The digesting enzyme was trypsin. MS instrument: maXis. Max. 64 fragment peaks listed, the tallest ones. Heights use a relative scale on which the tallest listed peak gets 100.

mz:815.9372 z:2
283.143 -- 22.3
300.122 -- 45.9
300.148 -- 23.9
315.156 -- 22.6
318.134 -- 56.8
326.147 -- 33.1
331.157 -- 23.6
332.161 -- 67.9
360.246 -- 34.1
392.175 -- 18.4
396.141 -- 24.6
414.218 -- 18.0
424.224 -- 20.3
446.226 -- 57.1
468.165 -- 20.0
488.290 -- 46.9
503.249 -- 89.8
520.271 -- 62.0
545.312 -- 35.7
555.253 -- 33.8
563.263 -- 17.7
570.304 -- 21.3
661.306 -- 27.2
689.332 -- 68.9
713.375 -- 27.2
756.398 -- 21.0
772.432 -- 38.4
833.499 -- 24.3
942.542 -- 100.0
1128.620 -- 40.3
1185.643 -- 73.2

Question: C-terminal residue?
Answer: Arginine, R.

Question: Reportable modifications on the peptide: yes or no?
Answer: No reportable modification.

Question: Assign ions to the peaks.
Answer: [(488.290, "y4"), (545.312, "y5"), (772.432, "y7"), (942.542, "y9"), (1128.620, "y10"), (1185.643, "y11"), (318.134, "b3"), (446.226, "b4"), (503.249, "b5"), (689.332, "b6"), (713.375, "y13-NH3++"), (300.122, "b3-H2O"), (414.218, "int. GWGL")]

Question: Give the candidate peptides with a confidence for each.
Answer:
1. STEKGWGLNLGELAR (prob. 99%)

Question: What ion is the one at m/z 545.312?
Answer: The ion y5 accounts for m/z 545.312: the last 5 residues (GELAR), charge 1+.

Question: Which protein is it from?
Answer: 6-phosphogluconate dehydrogenase, decarboxylating (LOC123407300, A0A8I6YA06), residues 357 to 371.

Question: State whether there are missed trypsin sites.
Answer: Missed cleavages: 1; C-terminal to K4.

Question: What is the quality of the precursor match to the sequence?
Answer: The error is +7.6 ppm relative to the theoretical m/z of 815.9310.